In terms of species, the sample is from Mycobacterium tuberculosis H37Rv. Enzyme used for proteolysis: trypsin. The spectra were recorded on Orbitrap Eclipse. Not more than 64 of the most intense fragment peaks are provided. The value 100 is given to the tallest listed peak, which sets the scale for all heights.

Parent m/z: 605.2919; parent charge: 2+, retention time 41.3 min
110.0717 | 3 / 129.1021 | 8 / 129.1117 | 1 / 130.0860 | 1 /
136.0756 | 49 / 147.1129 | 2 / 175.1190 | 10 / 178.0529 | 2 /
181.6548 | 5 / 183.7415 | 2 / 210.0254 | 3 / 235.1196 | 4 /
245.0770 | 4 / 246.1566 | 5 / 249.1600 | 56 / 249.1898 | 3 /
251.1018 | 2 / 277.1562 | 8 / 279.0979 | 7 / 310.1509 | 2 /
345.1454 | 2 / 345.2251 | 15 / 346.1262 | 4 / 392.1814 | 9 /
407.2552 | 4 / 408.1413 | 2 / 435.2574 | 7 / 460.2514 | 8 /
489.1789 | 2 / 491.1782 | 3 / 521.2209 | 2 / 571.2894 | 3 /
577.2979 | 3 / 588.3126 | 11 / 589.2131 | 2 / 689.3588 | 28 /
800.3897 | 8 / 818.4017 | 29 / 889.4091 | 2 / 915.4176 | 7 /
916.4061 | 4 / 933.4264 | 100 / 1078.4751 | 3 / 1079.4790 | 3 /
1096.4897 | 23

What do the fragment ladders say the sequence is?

With m/z 605.2919 and charge 2+, the precursor has a neutral mass of 1208.569 Da.

Here is the y series, read from the C-terminus and starting from water plus a proton (19.018):
y1 175.1190: +156.1012 = R
y2 246.1566: +71.0376 = A
y3 345.2251: +99.0685 = V
y4 460.2514: +115.0263 = D
y5 588.3126: +128.0612 = Q
y6 689.3588: +101.0462 = T
y7 818.4017: +129.0429 = E
y8 933.4264: +115.0247 = D
y9 1096.4897: +163.0633 = Y
Step from the last y ion to MH+: 113.09 = L/I

With a proton (1.007) as the starting point, the b ladder from the N-terminus reads:
b2 277.1562: +276.1489 = maybe L/I + Y; order not shown
b3 392.1814: +115.0252 = D
b4 521.2209: +129.0395 = E

The peptide LYDETQDVAR is the match, with a theoretical mass of 1208.567 Da. Note that the steps do not separate L from I.

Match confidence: confident
Assignments: 175.1190 [y1 +R] | 246.1566 [y2 +A] | 345.2251 [y3 +V] | 460.2514 [y4 +D] | 588.3126 [y5 +Q] | 689.3588 [y6 +T] | 818.4017 [y7 +E] | 933.4264 [y8 +D] | 1096.4897 [y9 +Y] | 277.1562 [b2 +LY] | 392.1814 [b3 +D] | 521.2209 [b4 +E] | 571.2894 [y5-NH3] | 800.3897 [y7-H2O] | 915.4176 [y8-H2O] | 916.4061 [y8-NH3] | 1078.4751 [y9-H2O] | 249.1600 [a2] | 245.0770 [int DE] | 251.1018 [int YD-CO] | 279.0979 [int YD] | 346.1262 [int DET] | 408.1413 [int YDE] | 136.0756 [Imm-Y] | 1079.4790 [y9-H2O isotope]